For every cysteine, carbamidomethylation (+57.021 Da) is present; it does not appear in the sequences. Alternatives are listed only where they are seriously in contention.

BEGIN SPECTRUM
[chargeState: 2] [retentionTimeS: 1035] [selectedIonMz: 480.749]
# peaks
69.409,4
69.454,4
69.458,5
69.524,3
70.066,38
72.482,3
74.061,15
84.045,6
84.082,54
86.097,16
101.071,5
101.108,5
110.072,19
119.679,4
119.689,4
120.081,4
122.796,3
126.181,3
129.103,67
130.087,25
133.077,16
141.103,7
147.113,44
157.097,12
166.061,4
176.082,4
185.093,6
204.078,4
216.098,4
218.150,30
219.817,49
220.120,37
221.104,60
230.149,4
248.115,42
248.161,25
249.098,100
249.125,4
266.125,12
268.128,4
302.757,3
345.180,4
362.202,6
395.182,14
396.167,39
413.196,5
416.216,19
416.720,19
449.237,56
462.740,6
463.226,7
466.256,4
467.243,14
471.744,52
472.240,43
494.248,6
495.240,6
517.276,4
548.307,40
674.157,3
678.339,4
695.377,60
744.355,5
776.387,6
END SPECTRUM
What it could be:
- QHFVSNTK, probability 99%
Modifications: none; Bonds covered: 7 of 7; Protein: Carnitine palmitoyltransferase 2 (CPT2, Q9VZW7); Position in protein: 302-309; Organism: Drosophila melanogaster; Observed mass: 959.483 Da; Order not shown by the fragments: none
Ion assignments:
74.061 T immonium
84.045 Q-NH3 immonium
84.082 K-NH3 immonium
101.071 a1
101.108 K immonium
110.072 H immonium
120.081 F immonium
129.103 y1-H2O
130.087 y1-NH3
147.113 y1
216.098 internal NT
230.149 y2-H2O
248.115 b2-H2O
248.161 y2
249.098 b2-NH3
266.125 b2
345.180 y3-NH3
362.202 y3
395.182 b3-H2O
396.167 b3-NH3
413.196 b3
416.720 y7^2
449.237 y4
471.744 p-H2O^2
472.240 p-NH3^2
494.248 b4-H2O
495.240 b4-NH3
548.307 y5
678.339 y6-NH3
695.377 y6

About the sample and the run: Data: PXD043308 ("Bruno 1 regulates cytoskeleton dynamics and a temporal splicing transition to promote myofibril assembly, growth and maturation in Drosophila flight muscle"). Sample source (organism): Drosophila melanogaster. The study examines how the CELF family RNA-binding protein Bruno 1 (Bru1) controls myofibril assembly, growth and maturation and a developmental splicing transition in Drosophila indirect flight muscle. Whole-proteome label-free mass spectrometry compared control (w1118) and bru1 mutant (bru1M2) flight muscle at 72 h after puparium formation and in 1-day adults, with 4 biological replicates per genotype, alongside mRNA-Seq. The protease used was trypsin. Recorded with HCD fragmentation (instrument: Q Exactive HF).